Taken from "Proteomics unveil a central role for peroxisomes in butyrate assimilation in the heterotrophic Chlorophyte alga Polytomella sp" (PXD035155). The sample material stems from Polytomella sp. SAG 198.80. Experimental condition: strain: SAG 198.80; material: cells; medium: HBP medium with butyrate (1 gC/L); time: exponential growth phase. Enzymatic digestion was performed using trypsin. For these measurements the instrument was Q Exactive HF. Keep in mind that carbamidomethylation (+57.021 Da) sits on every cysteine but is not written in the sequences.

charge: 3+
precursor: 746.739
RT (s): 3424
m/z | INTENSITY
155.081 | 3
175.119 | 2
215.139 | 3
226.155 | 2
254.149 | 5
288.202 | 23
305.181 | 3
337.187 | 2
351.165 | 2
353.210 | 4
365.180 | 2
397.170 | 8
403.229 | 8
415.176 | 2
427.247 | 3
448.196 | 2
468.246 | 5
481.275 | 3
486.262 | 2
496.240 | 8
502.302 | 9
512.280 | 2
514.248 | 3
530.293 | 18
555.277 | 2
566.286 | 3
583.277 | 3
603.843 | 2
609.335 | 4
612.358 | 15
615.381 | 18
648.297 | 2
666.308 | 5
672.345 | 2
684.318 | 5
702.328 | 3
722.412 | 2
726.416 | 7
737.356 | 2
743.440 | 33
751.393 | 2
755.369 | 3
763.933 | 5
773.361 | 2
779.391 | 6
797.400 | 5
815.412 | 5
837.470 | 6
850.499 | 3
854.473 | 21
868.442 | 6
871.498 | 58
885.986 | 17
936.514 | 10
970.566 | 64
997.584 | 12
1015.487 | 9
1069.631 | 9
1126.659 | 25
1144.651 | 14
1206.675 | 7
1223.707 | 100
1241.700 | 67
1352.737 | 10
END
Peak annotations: 155.08 (internal PG) | 175.12 (y1) | 215.14 (a2) | 254.15 (internal PGV) | 288.20 (y2) | 397.17 (b4-H2O) | 403.23 (y3) | 427.25 (y7-H2O 2+) | 481.28 (internal PGVVQ) | 496.24 (b5-H2O) | 502.30 (y4) | 514.25 (b5) | 583.28 (b6-H2O) | 603.84 (y11-NH3 2+) | 609.34 (internal PGVVQQ) | 612.36 (y11 2+) | 615.38 (y5) | 684.32 (b7-H2O) | 702.33 (b7) | 726.42 (y6-NH3) | 743.44 (y6) | 797.40 (b8-H2O) | 815.41 (b8) | 854.47 (y7-NH3) | 868.44 (b9-H2O) | 871.50 (y7) | 970.57 (y8) | 1015.49 (b10) | 1069.63 (y9) | 1126.66 (y10) | 1206.68 (y11-NH3) | 1223.71 (y11)
Proposed peptide: ELGDVSTLAEPGVVQQLVDLR (99%)
Molecular formula: C97H164N26O34
Explained intensity: 68%
Backbone bonds with an ion: 14 of 20
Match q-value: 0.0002
Measured neutral mass: 2237.195 Da